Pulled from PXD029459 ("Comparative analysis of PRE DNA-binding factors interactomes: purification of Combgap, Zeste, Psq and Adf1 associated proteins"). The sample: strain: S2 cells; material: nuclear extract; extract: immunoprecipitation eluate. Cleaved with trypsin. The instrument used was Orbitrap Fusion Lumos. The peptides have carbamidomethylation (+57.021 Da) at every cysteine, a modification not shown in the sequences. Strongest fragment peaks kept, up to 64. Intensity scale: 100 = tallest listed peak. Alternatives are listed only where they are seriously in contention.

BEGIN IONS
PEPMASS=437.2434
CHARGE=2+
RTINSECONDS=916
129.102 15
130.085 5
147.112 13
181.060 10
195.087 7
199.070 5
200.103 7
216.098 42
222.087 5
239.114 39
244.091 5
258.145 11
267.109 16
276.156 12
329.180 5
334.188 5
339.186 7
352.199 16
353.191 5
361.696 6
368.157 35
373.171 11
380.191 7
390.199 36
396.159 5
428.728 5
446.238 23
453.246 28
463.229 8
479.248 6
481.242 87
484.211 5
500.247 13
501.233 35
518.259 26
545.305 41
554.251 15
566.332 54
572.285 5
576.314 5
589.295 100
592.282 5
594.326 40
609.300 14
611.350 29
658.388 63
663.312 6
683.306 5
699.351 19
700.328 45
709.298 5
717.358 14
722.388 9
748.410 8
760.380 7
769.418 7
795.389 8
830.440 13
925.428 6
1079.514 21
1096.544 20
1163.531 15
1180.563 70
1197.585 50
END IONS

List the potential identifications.
SQIVGNQK (confidence 95%)

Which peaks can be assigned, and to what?
| m/z | ion |
|---|---|
| 129.10 | y1-H2O+ |
| 130.09 | y1-NH3+ |
| 147.11 | y1+ |
| 199.07 | b2-NH3+ |
| 216.10 | b2+ |
| 258.15 | y2-NH3+ |
| 329.18 | b3+ |
| 428.73 | precursor-NH3++ |
| 446.24 | y4+ |
| 545.31 | y5+ |
| 658.39 | y6+ |
| 769.42 | y7-NH3+ |
Apparently also in the isolation window: ITHEIQAQNEK, charge 3, m/z 437.56; its peaks: y2+ 276.16, b3+ 352.20, y3+ 390.20, b4+ 481.24, y4+ 518.26, y5+ 589.30, b5+ 594.33, b6+ 722.39, y7+ 830.44, y9+ 1096.54, y10+ 1197.59